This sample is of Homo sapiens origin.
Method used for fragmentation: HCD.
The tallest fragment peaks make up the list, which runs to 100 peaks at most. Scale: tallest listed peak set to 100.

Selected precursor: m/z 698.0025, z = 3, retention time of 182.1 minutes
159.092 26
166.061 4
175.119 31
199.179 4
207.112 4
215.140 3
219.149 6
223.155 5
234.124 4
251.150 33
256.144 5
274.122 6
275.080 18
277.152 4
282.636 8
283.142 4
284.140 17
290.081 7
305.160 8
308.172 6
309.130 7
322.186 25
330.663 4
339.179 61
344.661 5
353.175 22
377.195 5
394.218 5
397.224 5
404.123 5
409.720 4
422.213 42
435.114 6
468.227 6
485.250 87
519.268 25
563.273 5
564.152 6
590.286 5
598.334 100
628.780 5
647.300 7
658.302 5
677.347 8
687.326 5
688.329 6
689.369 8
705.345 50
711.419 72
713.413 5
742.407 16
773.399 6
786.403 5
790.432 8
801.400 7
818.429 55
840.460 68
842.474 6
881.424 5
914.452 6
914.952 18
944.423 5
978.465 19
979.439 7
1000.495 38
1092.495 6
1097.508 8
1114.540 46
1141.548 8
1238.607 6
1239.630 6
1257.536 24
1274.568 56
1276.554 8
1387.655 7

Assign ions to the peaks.
175.119 → y1
322.186 → y2
485.250 → y3
598.334 → y4
711.419 → y5
840.460 → y6
1000.495 → y7
1114.540 → y8
1274.568 → y9
1387.655 → y10
251.150 → b2
308.172 → b3
422.213 → b4
519.268 → b5
705.345 → b6
353.175 → b6++
818.429 → b7
409.720 → b7++
978.465 → b8
1092.495 → b9
305.160 → y2-NH3
468.227 → y3-NH3
1097.508 → y8-NH3
1257.536 → y9-NH3
628.780 → y9-H2O++
687.326 → b6-H2O
688.329 → b6-NH3
344.661 → b6-NH3++
801.400 → b7-NH3
223.155 → a2
394.218 → a4
677.347 → a6
790.432 → a7
256.144 → internal-PW-CO
274.122 → internal-LC[Carbamidomethyl]
275.080 → internal-C[Carbamidomethyl]N
284.140 → internal-PW
290.081 → internal-C[Carbamidomethyl]E
309.130 → internal-HGN
397.224 → internal-PWL
404.123 → internal-NC[Carbamidomethyl]E
435.114 → internal-C[Carbamidomethyl]NC[Carbamidomethyl]
564.152 → internal-C[Carbamidomethyl]NC[Carbamidomethyl]E
159.092 → W immonium

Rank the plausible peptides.
LHGNPWLC[Carbamidomethyl]NC[Carbamidomethyl]EILYFR
Chance of being right: 0.99
Could also be: none

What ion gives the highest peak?
Ion: y4. m/z: 598.334. Corresponds to the last 4 residues (LYFR), charge 1+.

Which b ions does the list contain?
b2, b3, b4, b5, b6, b7, b8 and b9.

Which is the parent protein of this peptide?
Platelet glycoprotein Ib alpha chain (GP1BA, P07359), residues 218 to 233.

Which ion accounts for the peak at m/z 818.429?
The peak at m/z 818.429 is the ion b7, which here means the first 7 residues (LHGNPWL), charge 1+.